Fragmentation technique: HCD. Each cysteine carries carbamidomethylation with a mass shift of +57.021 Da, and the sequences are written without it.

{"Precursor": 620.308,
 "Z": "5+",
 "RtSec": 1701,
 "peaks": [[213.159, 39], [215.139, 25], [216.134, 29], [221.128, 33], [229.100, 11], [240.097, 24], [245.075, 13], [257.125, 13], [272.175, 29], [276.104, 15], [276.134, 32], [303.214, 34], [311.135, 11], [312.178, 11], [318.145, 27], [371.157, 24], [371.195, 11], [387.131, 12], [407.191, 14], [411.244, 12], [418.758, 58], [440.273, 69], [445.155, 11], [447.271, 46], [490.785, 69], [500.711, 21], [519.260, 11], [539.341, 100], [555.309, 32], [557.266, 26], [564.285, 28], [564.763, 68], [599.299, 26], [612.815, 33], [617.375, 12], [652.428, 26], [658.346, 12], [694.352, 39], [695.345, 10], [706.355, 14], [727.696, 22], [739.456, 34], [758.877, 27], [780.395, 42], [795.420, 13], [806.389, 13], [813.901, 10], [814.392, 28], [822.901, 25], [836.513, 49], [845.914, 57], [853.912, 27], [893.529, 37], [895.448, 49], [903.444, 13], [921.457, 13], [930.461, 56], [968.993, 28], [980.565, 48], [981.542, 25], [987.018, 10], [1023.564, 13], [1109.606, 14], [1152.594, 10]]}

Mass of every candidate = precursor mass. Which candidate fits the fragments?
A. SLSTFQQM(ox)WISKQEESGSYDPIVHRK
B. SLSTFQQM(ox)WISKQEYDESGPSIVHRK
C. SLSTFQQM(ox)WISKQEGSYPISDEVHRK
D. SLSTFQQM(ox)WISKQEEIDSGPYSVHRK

B (SLSTFQQM(ox)WISKQEYDESGPSIVHRK).

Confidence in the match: high, 99%
Labelled peaks:
| m/z | ion |
|---|---|
| 303.214 | y2 |
| 440.273 | y3 |
| 539.341 | y4 |
| 652.428 | y5 |
| 739.456 | y6 |
| 836.513 | y7 |
| 418.758 | y7(2+) |
| 893.529 | y8 |
| 447.271 | y8(2+) |
| 980.565 | y9 |
| 490.785 | y9(2+) |
| 1109.606 | y10 |
| 555.309 | y10(2+) |
| 612.815 | y11(2+) |
| 694.352 | y12(2+) |
| 758.877 | y13(2+) |
| 822.901 | y14(2+) |
| 930.461 | y16(2+) |
| 987.018 | y17(2+) |
| 658.346 | y17(3+) |
| 813.901 | y14-H2O(2+) |
| 814.392 | y14-NH3(2+) |
| 921.457 | y16-H2O(2+) |
| 371.195 | b4-H2O |
| 213.159 | IV internal |
| 216.134 | SK internal |
| 245.075 | DE internal |
| 257.125 | QQ internal |
| 276.104 | QM(ox) internal |
| 276.134 | FQ internal |
| 371.157 | ESGP internal |